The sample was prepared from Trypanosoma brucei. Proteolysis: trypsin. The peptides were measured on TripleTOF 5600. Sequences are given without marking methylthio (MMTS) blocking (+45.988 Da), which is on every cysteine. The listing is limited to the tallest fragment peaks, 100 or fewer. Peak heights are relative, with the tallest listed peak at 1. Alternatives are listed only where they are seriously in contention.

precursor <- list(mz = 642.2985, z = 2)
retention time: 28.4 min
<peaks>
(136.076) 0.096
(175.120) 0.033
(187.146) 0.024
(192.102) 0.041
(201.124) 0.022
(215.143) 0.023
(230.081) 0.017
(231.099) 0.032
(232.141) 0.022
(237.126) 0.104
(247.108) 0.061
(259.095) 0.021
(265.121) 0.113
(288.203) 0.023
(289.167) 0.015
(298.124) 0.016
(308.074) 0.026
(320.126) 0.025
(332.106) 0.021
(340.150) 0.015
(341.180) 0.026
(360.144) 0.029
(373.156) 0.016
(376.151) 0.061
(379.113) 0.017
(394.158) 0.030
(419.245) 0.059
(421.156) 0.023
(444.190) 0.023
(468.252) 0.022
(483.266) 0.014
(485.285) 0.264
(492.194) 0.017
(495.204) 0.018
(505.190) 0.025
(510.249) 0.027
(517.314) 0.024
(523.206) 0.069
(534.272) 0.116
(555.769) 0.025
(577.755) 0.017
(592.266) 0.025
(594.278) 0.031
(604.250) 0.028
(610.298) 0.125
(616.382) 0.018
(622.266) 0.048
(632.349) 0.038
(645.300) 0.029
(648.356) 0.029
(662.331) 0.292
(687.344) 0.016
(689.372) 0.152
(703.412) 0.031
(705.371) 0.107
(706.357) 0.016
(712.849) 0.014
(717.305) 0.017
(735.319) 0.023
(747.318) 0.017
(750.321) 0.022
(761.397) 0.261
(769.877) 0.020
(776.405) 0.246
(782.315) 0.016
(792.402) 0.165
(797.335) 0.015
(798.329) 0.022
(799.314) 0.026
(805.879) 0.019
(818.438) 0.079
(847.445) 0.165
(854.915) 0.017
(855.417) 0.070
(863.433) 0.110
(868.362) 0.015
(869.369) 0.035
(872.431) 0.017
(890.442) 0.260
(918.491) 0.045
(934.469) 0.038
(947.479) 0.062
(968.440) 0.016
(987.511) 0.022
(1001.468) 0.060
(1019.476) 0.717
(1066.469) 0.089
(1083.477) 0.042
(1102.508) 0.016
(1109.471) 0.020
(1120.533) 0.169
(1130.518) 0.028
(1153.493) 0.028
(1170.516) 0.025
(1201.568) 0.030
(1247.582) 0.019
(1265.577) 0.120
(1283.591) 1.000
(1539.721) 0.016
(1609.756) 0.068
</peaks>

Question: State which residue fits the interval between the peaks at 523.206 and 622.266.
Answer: A difference of 99.060 is observed; it matches valine (V), residue mass 99.068.

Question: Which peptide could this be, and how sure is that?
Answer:
1. YTEEVQDMIR | 0.99

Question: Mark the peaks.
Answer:
imm(Y) 136.08
y1 175.12
a2 237.13
b2-H2O 247.11
b2 265.12
y2 288.20
internal TEE 360.14
b3-H2O 376.15
b3 394.16
y3 419.25
a4 495.20
b4-H2O 505.19
y8^2 510.25
b4 523.21
y4 534.27
a5 594.28
b5-H2O 604.25
b5 622.27
y5-NH3 645.30
y5 662.33
b6 750.32
y6 761.40
y7-H2O 872.43
y7 890.44
y8-H2O 1001.47
y8 1019.48
y9-H2O 1102.51
b9 1109.47
y9 1120.53
precursor 1283.59